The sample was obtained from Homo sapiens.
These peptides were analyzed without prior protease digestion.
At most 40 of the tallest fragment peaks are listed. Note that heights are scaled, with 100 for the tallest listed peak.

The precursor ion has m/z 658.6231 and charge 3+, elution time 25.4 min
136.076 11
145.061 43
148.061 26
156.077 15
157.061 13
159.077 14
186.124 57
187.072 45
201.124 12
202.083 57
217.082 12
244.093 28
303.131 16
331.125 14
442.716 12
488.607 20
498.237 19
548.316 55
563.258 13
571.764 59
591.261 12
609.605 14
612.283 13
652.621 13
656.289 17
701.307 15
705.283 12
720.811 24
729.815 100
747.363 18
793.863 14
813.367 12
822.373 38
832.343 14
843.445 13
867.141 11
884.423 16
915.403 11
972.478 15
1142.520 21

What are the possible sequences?
SGGEGKGGSDGGGSHRKEGEE [0.99]

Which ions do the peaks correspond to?
- b2, 145.061
- y1, 148.061
- internal GE-CO, 159.077
- internal GK, 186.124
- internal GE, 187.072
- b3, 202.083
- internal GGE, 244.093
- a4, 303.131
- b4, 331.125
- y7 2+, 442.716
- b6-H2O, 498.237
- y11 2+, 571.764
- y5, 591.261
- prec-H2O 3+, 652.621
- y14 2+, 701.307
- y15-H2O 2+, 720.811
- y15 2+, 729.815
- y6, 747.363
- y16 2+, 793.863
- y17-H2O 2+, 813.367
- y17 2+, 822.373
- b10, 832.343
- y7, 884.423
- y19 2+, 915.403
- y11, 1142.520

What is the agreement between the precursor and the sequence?
The calculated m/z comes out at 658.6230, for an error of +0.2 ppm.

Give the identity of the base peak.
Ion y15 2+ is the peak at m/z 729.815: the last 15 residues (GGSDGGGSHRKEGEE), charge 2+.

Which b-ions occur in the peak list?
b2, b3, b4 and b10.